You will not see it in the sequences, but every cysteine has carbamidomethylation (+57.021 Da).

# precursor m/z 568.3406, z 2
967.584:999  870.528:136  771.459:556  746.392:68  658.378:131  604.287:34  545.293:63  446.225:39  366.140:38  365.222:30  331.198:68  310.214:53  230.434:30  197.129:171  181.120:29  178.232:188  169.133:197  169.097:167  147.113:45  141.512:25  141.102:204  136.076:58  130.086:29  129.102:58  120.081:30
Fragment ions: [(147.113, "y1 +K"), (331.198, "y3 +SP"), (446.225, "y4 +D"), (545.293, "y5 +V"), (658.378, "y6 +I"), (771.459, "y7 +I"), (870.528, "y8 +V"), (967.584, "y9 +P"), (169.097, "b2 +PA"), (365.222, "b4 +PV"), (129.102, "y1-18"), (130.086, "y1-17"), (141.102, "a2"), (169.133, "internal PV-28"), (197.129, "internal PV"), (310.214, "internal PVI")]
Top hit: PAPVIIVDSPK (prob. 0.99)
Elemental formula: C53H90N12O15 | Theoretical neutral mass: 1134.6649 Da | Precursor mass error: +1.6 ppm | Matched intensity: 86% | Bonds covered: 8 of 10 | Neutral mass: 1134.667 Da | Peptide ends: one end was not made by the enzyme | Residues the ladder does not order: P1-A2, S9-P10

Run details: Species listed for the study: Spodoptera frugiperda and Trichoplusia ni. Sample conditions: strain: High Five; material: cells; extract: tryptic peptides, high pH reversed-phase prefractionated; method: MaxQuant Andromeda peak list, HCD FTMS. Peptides were produced with trypsin as the protease. Fragment peaks have been charge-reduced to 1+ wherever their charge could be determined.